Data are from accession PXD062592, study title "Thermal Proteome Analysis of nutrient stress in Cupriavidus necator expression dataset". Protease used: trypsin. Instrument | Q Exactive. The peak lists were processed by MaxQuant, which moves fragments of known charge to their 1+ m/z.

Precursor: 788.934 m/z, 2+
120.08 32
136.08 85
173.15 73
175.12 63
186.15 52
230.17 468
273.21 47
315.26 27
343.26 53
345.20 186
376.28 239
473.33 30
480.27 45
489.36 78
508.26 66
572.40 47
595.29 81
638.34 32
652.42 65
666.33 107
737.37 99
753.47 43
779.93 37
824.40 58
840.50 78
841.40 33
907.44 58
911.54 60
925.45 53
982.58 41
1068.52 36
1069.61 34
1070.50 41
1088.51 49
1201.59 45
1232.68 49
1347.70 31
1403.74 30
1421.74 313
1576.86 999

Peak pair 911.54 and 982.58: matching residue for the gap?
The peaks are 71.04 apart, matching alanine (A) with residue mass 71.04.

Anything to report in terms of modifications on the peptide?
Yes, namely a TMT 6/10/11-plex tag on the N-terminus and a TMT 6/10/11-plex tag on K10.

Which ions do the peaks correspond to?
136.08	Y immonium
230.17	whole tag
345.20	b1
376.28	y1
480.27	a2
489.36	y2
508.26	b2
595.29	b3
638.34	a4
652.42	y3
666.33	b4
737.37	b5
753.47	y4
779.93	parent-H2O++
824.40	b6
840.50	y5
907.44	b7-H2O
911.54	y6
925.45	b7
982.58	y7
1069.61	y8
1070.50	b8-H2O
1088.51	b8
1201.59	b9
1232.68	y9
1576.86	parent

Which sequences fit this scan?
[TMT6plex]-DYSAASTYLK[TMT6plex]
Reliability: very strong

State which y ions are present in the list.
y1, y2, y3, y4, y5, y6, y7, y8 and y9.

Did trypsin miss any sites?
None were missed.